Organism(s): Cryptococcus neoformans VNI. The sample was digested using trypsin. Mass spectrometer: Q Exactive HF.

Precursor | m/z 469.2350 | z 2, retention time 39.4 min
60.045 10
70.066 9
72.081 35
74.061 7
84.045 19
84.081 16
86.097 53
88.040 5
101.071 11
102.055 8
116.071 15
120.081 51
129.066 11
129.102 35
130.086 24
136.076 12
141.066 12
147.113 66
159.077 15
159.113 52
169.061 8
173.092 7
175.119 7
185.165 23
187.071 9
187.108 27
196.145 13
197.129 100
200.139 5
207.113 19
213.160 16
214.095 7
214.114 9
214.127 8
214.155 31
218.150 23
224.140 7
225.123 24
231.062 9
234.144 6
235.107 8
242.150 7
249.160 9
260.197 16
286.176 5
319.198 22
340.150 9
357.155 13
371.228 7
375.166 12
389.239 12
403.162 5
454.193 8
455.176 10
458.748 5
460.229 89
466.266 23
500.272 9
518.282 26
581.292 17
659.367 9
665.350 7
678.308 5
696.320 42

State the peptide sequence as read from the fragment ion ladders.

With m/z 469.2350 and charge 2+, the precursor has a neutral mass of 936.455 Da.

y ladder, starting at 19.018 for water plus a proton, read from the C-terminus:
y1 147.113: +128.095 = K
y2 218.150: +71.037 = A
y3 319.198: +101.048 = T
y4 466.266: +147.068 = F
y5 581.292: +115.026 = D
y6 696.320: +115.028 = D
Delta mass, final y ion to intact peptide (MH+): 241.14 = a gap consistent with L/I + Q

That gives <241.14>DDFTAK; these steps do not settle the rest.

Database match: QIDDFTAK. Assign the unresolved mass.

The gap of 241.14 is QI, calculated 241.143.
Total: 936.455 Da calculated, 936.455 Da from the precursor.

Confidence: secure, 99%
Ions assigned: 74.061 = imm. T | 84.045 = imm. Q-NH3 | 84.081 = imm. K-NH3 | 86.097 = imm. L/I | 88.040 = imm. D | 101.071 = a1+ | 120.081 = imm. F | 129.102 = y1-H2O+ | 130.086 = y1-NH3+ | 147.113 = y1+ | 173.092 = int(TA) | 200.139 = y2-H2O+ | 214.155 = a2+ | 218.150 = y2+ | 224.140 = b2-H2O+ | 225.123 = b2-NH3+ | 231.062 = int(DD) | 242.150 = b2+ | 319.198 = y3+ | 340.150 = b3-NH3+ | 454.193 = b4-H2O+ | 455.176 = b4-NH3+ | 460.229 = precursor-H2O++ | 466.266 = y4+ | 581.292 = y5+ | 678.308 = y6-H2O+ | 696.320 = y6+